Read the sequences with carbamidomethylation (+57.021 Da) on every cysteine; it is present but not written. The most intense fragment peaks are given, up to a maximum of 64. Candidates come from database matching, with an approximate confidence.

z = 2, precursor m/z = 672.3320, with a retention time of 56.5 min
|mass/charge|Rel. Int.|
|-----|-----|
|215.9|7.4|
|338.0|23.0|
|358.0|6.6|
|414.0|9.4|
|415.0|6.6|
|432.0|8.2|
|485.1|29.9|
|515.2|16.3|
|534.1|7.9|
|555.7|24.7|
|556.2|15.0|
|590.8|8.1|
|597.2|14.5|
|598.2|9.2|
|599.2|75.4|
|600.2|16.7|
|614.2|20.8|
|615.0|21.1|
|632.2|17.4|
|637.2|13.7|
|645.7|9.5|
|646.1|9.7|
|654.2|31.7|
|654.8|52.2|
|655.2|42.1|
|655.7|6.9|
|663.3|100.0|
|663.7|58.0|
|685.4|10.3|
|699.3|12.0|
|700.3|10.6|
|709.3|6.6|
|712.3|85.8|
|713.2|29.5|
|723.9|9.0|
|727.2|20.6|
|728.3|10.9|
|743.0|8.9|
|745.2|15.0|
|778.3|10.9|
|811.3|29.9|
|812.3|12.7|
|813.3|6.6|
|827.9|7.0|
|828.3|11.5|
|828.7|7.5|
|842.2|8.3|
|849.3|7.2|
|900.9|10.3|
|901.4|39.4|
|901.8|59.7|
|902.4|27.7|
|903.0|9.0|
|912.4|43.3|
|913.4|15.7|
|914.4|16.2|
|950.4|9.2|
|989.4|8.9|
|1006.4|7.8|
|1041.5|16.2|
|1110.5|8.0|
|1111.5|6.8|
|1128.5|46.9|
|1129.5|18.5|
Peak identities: 338.0 [y(2)]; 485.1 [y(3)]; 599.2 [y(4)]; 712.3 [y(5)]; 811.3 [y(6)]; 912.4 [y(7)]; 1041.5 [y(8)]; 1128.5 [y(9)]; 432.0 [b(4)]; 632.2 [b(6)]; 745.2 [b(7)]; 1006.4 [b(9)]; 1110.5 [y(9)-H2O]; 414.0 [b(4)-H2O]; 515.2 [b(5)-H2O]; 614.2 [b(6)-H2O]; 727.2 [b(7)-H2O]; 842.2 [b(8)-NH3]; 989.4 [b(9)-NH3]; 663.3 [parent-H2O++]; 600.2 [y(4) M+1]; 713.2 [y(5) M+1]; 812.3 [y(6) M+1]; 913.4 [y(7) M+1]; 1129.5 [y(9) M+1]
Potential peptides:
#1 TNSETVLNFYR	0.99
Modified residues: none; Formula: C59H90N16O20; Monoisotopic mass: 1342.6517 Da; Precursor error: -1.7 ppm; Intensity explained: 52%; Protein: Dihydroxy-acid dehydratase (ilvD, A0A7Y2RB34); Observed mass: 1342.649 Da; Residues whose order the peaks leave open: T1-N2, Y10-R11

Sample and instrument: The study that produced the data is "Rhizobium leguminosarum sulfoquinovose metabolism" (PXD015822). Source organism: Rhizobium cf. leguminosarum. Experimental condition: material: whole cell lysate; treatment: sulfoquinovose. The proteins had been digested by trypsin. Instrument and fragmentation method: LTQ Orbitrap Elite, CID. Fragments were measured at unit resolution, so match them within 0.5 m/z.